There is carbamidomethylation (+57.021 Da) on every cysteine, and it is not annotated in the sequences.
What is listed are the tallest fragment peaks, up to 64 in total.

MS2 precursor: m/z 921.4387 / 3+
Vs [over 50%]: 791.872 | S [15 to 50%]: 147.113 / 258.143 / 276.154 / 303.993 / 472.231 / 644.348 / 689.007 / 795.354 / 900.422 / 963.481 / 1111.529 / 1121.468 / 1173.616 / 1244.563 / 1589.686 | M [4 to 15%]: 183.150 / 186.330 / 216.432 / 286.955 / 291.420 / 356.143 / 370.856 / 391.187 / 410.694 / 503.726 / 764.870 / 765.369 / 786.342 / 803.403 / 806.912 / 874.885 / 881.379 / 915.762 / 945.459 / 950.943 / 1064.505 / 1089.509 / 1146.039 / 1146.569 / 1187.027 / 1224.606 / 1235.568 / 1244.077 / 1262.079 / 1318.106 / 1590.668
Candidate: KLDDYLNTPLPEEIDADTRGDDEK, 0.99
Modified residues: none | Formula: C117H184N30O47 | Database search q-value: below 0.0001 | From protein: Chloride intracellular channel protein 5 (CLIC5, P35526) | Taxon: Bos taurus | Residues whose order the peaks leave open: K1-D4, L6-N7, P9-L10, P11-E13, A16-D17, T18-D21
Annotation: [(147.113, "y1"), (276.154, "y2"), (391.187, "y3"), (410.694, "y7 2+"), (503.726, "y9 2+"), (1121.468, "y10"), (1589.686, "y14"), (795.354, "y14 2+"), (900.422, "y16 2+"), (950.943, "y17 2+"), (1064.505, "y19 2+"), (1146.039, "y20 2+"), (472.231, "b4"), (963.481, "b8"), (1173.616, "b10"), (764.870, "b13 2+"), (1244.077, "b22 2+"), (258.143, "y2-H2O"), (786.342, "y14-H2O 2+"), (945.459, "b8-H2O"), (1235.568, "b22-NH3 2+"), (915.762, "precursor-NH3 3+"), (356.143, "int. PEE"), (765.369, "b13 2+ isotope")]

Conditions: The sample was prepared from Bos taurus. Experimental condition: material: testes parenchyma. The proteins underwent trypsin digestion. Which instrument and fragmentation? Q Exactive and HCD.